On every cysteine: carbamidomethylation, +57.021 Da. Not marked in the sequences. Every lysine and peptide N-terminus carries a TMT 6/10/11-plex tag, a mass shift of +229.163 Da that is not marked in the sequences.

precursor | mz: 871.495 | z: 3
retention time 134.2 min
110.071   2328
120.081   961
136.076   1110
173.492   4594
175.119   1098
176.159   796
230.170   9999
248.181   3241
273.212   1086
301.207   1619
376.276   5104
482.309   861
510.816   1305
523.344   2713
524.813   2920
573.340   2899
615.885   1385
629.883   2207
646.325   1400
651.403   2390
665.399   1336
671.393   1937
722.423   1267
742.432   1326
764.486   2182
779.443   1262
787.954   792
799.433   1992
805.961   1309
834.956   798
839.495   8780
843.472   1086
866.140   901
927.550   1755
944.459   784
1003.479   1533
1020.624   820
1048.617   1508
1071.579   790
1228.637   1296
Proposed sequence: KQFGEPLANNQYLQFK
Reliability: very strong
Molecular formula: C113[13C]12H193N26[15N]3O31; Theoretical neutral mass: 2611.4731 Da; Matched intensity: 51%; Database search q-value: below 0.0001; Observed mass: 2611.463 Da
Ion assignments:
Imm-F: 120.081
Imm-Y: 136.076
cleaved tag: 230.170
y1: 376.276
y2: 523.344
b5 2+: 524.813
b6 2+: 573.340
b7 2+: 629.883
y3: 651.403
b8 2+: 665.399
b9 2+: 722.423
y4: 764.486
b10 2+: 779.443
b11-NH3 2+: 834.956
b11 2+: 843.472
y5: 927.550
a5: 1020.624
b5: 1048.617

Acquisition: The sample comes from Sus scrofa domesticus. Sample details: strain: Large White; material: myocardial tissue. The proteins underwent trypsin digestion. How were the spectra acquired? On Orbitrap Fusion, using HCD.